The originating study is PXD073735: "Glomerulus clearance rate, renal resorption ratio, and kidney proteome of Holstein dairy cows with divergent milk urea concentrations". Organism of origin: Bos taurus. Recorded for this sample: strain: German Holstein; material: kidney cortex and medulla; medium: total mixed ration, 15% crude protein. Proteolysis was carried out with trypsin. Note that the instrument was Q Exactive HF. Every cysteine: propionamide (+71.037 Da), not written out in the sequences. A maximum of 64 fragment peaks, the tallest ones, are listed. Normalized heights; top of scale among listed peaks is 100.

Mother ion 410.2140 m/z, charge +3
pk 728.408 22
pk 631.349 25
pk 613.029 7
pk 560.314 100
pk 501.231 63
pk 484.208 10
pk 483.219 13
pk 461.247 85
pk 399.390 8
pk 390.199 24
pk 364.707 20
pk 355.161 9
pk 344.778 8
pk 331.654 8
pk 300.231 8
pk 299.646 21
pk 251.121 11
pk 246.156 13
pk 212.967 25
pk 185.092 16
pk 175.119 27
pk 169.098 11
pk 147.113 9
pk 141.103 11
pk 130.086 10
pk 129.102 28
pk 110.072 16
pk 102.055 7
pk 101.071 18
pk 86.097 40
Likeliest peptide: PSSTQPAVSQAR 0.99
Modified residues: none; Precursor mass error: -0.5 ppm; Share of listed intensity explained: 66%; Bond coverage: 7 of 11; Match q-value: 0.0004; Protein: NADH dehydrogenase [ubiquinone] iron-sulfur protein 7, mitochondrial (NDUFS7, P42026); Location: 38-49; Neutral mass: 1227.620 Da; Cleavage: one end was not made by the enzyme; Order not fixed by the main ion series: P1-S2, S3-Q5, S9-Q10
Peaks accounted for: 101.071 is imm Q | 141.103 is PA-CO internal | 169.098 is PA internal | 175.119 is y1 | 185.092 is b2 | 246.156 is y2 | 355.161 is b4-H2O | 364.707 is y7++ | 461.247 is y4 | 483.219 is b5-H2O | 484.208 is b5-NH3 | 501.231 is b5 | 560.314 is y5 | 631.349 is y6 | 728.408 is y7